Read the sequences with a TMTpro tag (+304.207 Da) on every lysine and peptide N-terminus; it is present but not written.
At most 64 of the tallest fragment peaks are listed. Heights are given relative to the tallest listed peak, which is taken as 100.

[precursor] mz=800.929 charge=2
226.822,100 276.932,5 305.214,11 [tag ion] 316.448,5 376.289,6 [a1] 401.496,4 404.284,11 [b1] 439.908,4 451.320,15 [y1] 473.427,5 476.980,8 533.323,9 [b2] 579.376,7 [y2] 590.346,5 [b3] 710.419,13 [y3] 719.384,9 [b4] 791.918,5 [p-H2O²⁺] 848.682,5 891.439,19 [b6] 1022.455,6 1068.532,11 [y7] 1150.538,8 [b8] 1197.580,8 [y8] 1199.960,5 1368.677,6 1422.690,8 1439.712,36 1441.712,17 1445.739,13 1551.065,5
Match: VEGEGDMQK
Conf.: 0.99
Modified residues: only the fixed ones
Molecular formula: C55[13C]14H115N13[15N]4O23S
Explained intensity: 37%
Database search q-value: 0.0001
From protein: D-alanyl-D-alanine carboxypeptidase (Bd0816, Q6MPN2)
Position in protein: 44-52
Organism: Bdellovibrio bacteriovorus
Measured neutral mass: 1599.843 Da
Residues the ladder does not order: G5-D6

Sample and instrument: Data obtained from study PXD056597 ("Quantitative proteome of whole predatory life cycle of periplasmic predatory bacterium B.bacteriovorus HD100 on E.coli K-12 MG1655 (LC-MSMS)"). In terms of species, the sample is from Bdellovibrio bacteriovorus HD100. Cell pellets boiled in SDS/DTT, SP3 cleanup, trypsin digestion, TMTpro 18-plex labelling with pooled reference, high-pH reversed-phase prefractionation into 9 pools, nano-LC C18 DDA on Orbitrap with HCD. The sample: strain: HD100 and K-12 MG1655; material: cell pellet; genotype: wild type; medium: Ca/HEPES buffer. Protein cleavage by trypsin. Acquisition was done on Orbitrap Fusion Lumos.